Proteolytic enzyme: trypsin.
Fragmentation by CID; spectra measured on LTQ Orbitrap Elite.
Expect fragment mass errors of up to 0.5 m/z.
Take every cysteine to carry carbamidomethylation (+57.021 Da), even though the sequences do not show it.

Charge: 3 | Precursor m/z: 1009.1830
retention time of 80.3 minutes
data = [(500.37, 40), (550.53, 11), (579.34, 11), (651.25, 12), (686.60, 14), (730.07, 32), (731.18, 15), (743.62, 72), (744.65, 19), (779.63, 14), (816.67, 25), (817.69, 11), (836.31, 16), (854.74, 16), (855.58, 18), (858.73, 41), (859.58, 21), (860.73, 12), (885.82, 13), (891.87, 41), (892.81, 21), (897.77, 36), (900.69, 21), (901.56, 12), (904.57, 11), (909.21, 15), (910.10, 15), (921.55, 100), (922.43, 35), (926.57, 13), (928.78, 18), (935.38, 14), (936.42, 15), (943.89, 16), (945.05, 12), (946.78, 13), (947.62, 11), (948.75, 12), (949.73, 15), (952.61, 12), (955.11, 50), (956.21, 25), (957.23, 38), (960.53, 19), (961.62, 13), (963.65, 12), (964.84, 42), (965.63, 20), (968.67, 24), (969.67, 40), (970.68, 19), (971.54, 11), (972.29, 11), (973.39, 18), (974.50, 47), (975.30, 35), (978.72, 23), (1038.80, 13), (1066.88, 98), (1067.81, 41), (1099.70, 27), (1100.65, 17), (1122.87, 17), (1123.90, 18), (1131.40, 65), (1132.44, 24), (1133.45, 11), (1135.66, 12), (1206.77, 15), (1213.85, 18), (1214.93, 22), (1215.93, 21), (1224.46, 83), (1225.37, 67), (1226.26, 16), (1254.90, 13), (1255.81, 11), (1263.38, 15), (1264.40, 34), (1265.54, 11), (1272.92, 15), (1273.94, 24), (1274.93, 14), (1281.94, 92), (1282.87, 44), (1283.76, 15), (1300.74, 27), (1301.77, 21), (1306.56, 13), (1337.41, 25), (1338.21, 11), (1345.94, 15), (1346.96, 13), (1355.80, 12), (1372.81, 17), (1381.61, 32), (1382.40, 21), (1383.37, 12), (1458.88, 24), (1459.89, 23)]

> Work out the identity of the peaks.
y4 (500.37), y6 (743.62), y7 (858.73), y9 (1099.70), y9++ (550.53), y10 (1213.85), y11 (1300.74), y13 (1458.88), y13++ (730.07), y14++ (779.63), y15++ (836.31), y16++ (900.69), y17++ (964.84), y19++ (1066.88), y20++ (1131.40), y21++ (1224.46), y22++ (1281.94), y23++ (1345.94), y23+++ (897.77), y24++ (1381.61), y24+++ (921.55), b5 (579.34), y25+++ or b17-H2O++ (955.11), y6 isotope (744.65), y7 isotope (859.58), y9 isotope (1100.65), y11 isotope (1301.77), y13 isotope (1459.89)

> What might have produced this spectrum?
YTAQDWEGFKELVSASNLQDKDLVLR
Confidence in the match: 99%
Could also be: none found

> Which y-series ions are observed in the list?
y4, y6, y7, y9, y10, y11, y13, y14, y15, y16, y17, y19, y20, y21, y22, y23 and y24.

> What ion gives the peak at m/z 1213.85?
You are looking at y10 at m/z 1213.85, which corresponds to the last 10 residues (NLQDKDLVLR), charge 1+.